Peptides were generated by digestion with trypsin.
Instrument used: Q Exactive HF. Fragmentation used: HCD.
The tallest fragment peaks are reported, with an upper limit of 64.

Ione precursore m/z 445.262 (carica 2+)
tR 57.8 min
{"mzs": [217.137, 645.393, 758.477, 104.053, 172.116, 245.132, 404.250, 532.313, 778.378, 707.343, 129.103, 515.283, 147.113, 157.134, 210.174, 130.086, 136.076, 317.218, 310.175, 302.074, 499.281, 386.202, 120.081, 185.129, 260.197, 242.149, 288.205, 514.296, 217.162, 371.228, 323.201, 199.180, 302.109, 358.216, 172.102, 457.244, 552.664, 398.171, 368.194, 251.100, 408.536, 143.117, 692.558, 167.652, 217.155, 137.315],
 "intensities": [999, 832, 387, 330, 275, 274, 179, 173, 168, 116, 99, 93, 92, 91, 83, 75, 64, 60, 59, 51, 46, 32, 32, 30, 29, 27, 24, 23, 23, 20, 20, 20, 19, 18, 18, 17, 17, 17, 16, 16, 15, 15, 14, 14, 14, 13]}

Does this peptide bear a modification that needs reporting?
No, there is none to report.

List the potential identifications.
MLLQSGIK, probability 99%

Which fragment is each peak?
104.053 immonium M, 129.103 y1-H2O, 130.086 y1-NH3, 147.113 y1, 217.137 a2, 242.149 internal-LQ, 245.132 b2, 260.197 y2, 317.218 y3, 323.201 y6²⁺, 358.216 b3, 371.228 y7-NH3²⁺, 386.202 internal-LQSG, 404.250 y4, 514.296 y5-H2O, 515.283 y5-NH3, 532.313 y5, 645.393 y6, 758.477 y7

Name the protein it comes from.
ComE operon protein 2 (BSQ49_07295, A0A3S6QQP0, Liquorilactobacillus hordei), residues 106 to 113.

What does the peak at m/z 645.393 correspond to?
The signal at m/z 645.393 corresponds to y6, namely the last 6 residues (LQSGIK), charge 1+.

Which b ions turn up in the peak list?
b2 and b3.